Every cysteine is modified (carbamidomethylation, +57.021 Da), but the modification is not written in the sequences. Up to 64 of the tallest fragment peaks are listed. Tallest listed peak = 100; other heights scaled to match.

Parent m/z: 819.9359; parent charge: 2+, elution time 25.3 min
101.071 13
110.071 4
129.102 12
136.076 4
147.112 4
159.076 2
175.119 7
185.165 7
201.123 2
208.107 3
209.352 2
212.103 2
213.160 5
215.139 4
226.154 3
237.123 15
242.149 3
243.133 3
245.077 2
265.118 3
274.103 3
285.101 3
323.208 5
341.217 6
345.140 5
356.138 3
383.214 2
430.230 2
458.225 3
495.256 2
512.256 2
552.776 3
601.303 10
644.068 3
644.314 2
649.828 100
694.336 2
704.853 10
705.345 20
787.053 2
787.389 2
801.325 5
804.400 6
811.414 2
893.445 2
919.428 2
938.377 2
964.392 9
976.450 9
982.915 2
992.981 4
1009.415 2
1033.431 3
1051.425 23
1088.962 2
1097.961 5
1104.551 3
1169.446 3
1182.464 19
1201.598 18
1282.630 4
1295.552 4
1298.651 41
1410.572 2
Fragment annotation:
- y1, 175.119
- y7, 804.400
- y8, 919.428
- y9, 976.450
- y10, 1104.551
- y10^2, 552.776
- y11, 1201.598
- y11^2, 601.303
- y12, 1298.651
- y12^2, 649.828
- b2, 213.160
- b3, 341.217
- y13-H2O^2, 704.853
- b3-H2O, 323.208
- a2, 185.165
- precursor-NH3^2, 811.414
- PK internal, 226.154
- LQ internal, 242.149
- PPKGD internal, 495.256
- Q immonium, 101.071
Proposed peptide: VLQPPKGDVAAECVR
Certainty: very strong
Modifications: only the fixed ones; Elemental formula: C70H119N21O22S; Error: +0.8 ppm; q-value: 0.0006; From protein: Catechol O-methyltransferase domain-containing protein 1 (COMTD1, Q86VU5); Location: 219-233; Measured neutral mass: 1637.857 Da
Probably co-isolated: ASADLMSYCEEHAR (2+, m/z 820.35): b2 159.076, b4 345.140, y3 383.214, b5 458.225, y4 512.256, y6 801.325, y7 964.392, y8 1051.425, y9 1182.464, y10 1295.552, y11 1410.572

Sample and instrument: The biological material was derived from Homo sapiens. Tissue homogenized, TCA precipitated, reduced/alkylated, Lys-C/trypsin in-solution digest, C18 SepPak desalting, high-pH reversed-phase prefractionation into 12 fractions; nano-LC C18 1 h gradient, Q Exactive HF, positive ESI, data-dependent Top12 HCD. The sample: material: right atrium biopsy; clinical group: mitral valve regurgitation; fraction: 7. Protease for the digest: trypsin. Fragmentation mode: HCD.